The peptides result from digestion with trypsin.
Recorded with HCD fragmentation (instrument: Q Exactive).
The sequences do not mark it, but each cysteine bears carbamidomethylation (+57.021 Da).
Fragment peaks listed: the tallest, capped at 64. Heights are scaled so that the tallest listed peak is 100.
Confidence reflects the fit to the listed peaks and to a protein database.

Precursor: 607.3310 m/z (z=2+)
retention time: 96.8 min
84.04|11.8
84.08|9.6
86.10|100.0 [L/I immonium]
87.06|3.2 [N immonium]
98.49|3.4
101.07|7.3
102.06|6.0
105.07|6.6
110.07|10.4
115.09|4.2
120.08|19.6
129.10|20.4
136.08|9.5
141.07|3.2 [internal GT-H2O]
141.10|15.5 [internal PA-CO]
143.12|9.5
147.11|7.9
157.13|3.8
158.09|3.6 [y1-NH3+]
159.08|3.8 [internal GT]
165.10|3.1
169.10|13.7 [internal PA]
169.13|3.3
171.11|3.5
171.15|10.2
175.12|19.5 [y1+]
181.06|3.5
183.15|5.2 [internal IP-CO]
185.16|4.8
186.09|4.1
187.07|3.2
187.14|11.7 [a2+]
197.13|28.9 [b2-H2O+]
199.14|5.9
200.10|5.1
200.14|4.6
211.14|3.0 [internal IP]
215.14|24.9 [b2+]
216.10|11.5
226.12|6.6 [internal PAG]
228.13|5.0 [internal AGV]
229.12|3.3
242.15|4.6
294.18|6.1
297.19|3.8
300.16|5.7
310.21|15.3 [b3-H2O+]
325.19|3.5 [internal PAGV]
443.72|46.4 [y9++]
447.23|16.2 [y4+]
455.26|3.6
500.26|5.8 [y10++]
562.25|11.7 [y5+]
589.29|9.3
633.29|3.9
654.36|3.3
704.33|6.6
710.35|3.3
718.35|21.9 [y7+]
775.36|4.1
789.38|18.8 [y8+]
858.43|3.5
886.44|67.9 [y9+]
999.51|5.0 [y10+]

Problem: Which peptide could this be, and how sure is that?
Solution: ITIPAGVDNGTR
Estimated probability: 0.99

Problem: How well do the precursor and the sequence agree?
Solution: Theoretical m/z 607.3304; mass error +1.0 ppm.

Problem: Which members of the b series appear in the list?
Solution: b2.

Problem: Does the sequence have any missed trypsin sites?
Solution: No missed cleavages.

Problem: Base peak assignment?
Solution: That peak, m/z 86.10, is L/I immonium: the immonium ion of leucine or isoleucine.